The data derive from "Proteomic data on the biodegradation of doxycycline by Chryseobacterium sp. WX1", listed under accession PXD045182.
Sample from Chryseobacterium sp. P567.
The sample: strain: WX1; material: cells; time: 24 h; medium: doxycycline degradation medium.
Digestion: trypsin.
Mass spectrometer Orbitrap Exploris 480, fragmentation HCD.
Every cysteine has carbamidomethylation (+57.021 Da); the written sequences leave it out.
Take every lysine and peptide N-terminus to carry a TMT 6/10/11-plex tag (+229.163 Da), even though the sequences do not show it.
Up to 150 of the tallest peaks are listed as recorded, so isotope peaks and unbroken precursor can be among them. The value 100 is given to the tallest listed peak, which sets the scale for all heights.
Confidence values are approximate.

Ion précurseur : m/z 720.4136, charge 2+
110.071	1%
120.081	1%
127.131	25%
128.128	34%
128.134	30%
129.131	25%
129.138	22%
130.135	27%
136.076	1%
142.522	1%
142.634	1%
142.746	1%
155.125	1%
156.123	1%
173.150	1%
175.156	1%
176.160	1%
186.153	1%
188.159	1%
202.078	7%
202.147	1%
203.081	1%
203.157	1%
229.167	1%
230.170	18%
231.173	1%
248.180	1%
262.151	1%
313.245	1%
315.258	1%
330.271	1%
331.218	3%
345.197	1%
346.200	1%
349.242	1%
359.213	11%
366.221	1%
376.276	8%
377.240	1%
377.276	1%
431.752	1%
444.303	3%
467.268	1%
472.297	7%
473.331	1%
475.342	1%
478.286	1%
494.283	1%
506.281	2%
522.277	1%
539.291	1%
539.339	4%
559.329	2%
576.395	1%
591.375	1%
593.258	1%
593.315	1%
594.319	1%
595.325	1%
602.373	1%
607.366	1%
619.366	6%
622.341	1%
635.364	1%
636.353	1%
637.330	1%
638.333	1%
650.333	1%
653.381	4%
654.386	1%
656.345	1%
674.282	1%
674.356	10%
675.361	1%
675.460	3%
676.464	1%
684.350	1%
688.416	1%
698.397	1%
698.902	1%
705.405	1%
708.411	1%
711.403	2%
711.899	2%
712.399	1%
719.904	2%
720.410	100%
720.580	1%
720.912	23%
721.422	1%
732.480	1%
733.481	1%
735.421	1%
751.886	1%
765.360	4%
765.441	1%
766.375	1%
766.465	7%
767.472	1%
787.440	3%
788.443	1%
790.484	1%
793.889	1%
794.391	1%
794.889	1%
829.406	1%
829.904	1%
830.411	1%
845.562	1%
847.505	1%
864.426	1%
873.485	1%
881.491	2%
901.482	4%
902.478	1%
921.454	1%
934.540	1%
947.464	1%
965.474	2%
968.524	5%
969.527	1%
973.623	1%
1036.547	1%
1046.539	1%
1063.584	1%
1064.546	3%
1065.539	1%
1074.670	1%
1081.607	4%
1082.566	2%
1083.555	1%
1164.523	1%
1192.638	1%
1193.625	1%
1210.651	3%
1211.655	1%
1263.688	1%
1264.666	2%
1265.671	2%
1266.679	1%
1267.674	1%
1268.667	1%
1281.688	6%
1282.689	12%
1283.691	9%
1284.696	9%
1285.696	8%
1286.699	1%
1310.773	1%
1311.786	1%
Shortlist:
1. FESGDVTVK (near certain, 99%)
Mods: only the fixed ones
Chemical formula: C59[13C]8H108N12[15N]2O20
Monoisotopic mass: 1438.8073 Da
Mass error: +3.7 ppm
Intensity explained: 65%
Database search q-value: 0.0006
Order not shown by the fragments: none
Fragment assignments:
376.276 y(1)
475.342 y(2)
576.395 y(3)
675.460 y(4)
790.484 y(5)
847.505 y(6)
934.540 y(7)
1063.584 y(8)
377.240 b(1)
506.281 b(2)
593.315 b(3)
650.333 b(4)
765.360 b(5)
864.426 b(6)
965.474 b(7)
1064.546 b(8)
947.464 b(7)-H2O
1046.539 b(8)-H2O
349.242 a(1)
478.286 a(2)
622.341 a(4)
1036.547 a(8)
711.403 precursor-H2O++
711.899 precursor-NH3++
720.410 precursor++
120.081 imm F
230.170 tag ion
127.131 tag reporter
128.128 tag reporter
128.134 tag reporter
129.131 tag reporter
129.138 tag reporter
130.135 tag reporter
231.173 tag ion 13C
377.276 y(1) 13C
594.319 b(3) 13C
676.464 y(4) 13C
712.399 precursor-NH3++ 13C
720.912 precursor++ 13C